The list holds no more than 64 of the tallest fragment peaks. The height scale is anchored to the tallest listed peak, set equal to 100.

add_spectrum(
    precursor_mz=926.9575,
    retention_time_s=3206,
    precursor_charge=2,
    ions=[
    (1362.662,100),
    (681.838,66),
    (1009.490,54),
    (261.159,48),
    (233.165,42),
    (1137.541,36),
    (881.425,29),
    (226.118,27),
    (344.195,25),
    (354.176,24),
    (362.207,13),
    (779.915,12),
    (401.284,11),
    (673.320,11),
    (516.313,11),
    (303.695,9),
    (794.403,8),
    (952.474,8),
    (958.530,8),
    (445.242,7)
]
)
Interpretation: IFTEPQQGASYDDLLR
Assignment confidence: 99%
Molecular formula: C82H125N21O28; Calculated monoisotopic mass: 1851.9003 Da; Matched intensity: 93%; Bond coverage: 10 of 15; Protein match: Monooxygenase (RAM_11020, A0A9R0U7I3); Protein positions: 5-20
Peaks accounted for:
ion	m/z
internal-PQ	226.118
a2	233.165
b2	261.159
b3-H2O	344.195
internal-PQQ	354.176
b3	362.207
y3	401.284
y4	516.313
y12-NH3^2	673.320
y12^2	681.838
y6	794.403
y7	881.425
y8	952.474
y9	1009.490
y10	1137.541
y12	1362.662

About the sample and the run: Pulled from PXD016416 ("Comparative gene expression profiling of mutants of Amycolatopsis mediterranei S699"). The sample is from Amycolatopsis mediterranei S699. Sample details: material: cells. Cleaved with trypsin. Acquisition was done on Q Exactive.